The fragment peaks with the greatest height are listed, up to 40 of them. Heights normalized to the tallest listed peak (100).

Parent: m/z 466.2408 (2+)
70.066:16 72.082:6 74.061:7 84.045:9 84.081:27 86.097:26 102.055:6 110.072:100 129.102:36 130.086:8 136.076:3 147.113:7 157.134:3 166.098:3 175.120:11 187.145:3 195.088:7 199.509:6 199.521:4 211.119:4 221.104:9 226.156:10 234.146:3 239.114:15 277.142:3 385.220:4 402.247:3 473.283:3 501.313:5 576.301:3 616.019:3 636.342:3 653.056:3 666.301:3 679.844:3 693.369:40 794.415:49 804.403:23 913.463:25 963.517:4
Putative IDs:
- HTGYAGGIR (confidence 99%)
Modified residues: none
Molecular formula: C40H62N14O12
Bonds covered: 6 of 8
Precursor neutral mass: 930.467 Da
Order not fixed by the main ion series: G6-I8
Explained peaks:
imm. T: 74.061
imm. L/I: 86.097
imm. H: 110.072
imm. Y: 136.076
y1: 175.120
a2: 211.119
b2-18: 221.104
b2: 239.114
y4-17: 385.220
y4: 402.247
y5: 473.283
y6: 636.342
y7: 693.369
y8: 794.415

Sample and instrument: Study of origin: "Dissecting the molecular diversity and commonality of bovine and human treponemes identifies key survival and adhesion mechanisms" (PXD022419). Sample details: organism: Treponema phagedenis; material: cell pellet. Digested with trypsin. The data come from Q Exactive.